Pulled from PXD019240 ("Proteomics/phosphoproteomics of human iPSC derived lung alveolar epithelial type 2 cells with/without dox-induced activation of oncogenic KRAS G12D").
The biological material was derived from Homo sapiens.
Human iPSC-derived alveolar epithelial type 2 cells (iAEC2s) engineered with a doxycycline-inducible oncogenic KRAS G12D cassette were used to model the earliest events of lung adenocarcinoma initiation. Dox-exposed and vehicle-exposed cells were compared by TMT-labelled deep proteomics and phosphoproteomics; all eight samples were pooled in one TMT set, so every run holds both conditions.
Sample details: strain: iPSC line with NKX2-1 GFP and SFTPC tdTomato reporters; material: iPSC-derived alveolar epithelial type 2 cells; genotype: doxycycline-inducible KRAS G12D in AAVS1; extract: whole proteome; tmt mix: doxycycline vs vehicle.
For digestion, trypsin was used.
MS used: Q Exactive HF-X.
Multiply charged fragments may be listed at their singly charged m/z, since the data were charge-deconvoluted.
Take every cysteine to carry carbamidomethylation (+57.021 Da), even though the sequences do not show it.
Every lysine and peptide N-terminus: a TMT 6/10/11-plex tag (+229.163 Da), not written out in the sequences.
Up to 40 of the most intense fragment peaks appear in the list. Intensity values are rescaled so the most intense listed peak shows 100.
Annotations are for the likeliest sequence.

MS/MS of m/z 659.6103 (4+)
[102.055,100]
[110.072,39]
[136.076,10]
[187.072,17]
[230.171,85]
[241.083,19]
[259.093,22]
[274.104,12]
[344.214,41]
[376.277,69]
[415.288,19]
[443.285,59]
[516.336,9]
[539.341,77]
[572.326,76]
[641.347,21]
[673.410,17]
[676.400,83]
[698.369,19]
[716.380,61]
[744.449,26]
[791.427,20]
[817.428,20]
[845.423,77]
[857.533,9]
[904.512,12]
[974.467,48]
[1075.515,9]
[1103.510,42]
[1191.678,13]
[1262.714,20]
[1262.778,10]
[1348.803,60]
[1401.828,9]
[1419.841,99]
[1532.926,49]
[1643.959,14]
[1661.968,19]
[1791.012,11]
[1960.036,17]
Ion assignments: y1 (376.277), y2 (539.341), y3 (676.400), y4 (791.427), y5 (904.512), y7 (1348.803), y8 (1419.841), y9 (1532.926), y10 (1661.968), y11 (1791.012), b1 (344.214), b2 (443.285), b3 (572.326), b5 (716.380), b6 (845.423), b7 (974.467), b8 (1103.510), b14 (1960.036), y8-18 (1401.828), y10-18 (1643.959), b4-18 (641.347), b5-18 (698.369), a2 (415.288), a6 (817.428), a8 (1075.515), int GE (187.072), int EE-18 (241.083), int EE (259.093), int ESG (274.104), int ASK (516.336), int SKLD (673.410), imm(E) (102.055), imm(H) (110.072), imm(Y) (136.076), tag ion (230.171)
Match: NVESGEEELASKLDHYK (confidence 0.99)
Chemical formula: C107[13C]12H190N25[15N]3O38 | Explained intensity: 95% | Bonds covered: 14 of 16 | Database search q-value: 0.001 | Taxon: Homo sapiens | Observed mass: 2634.412 Da | Order not fixed by the main ion series: S4-G5, S11-K12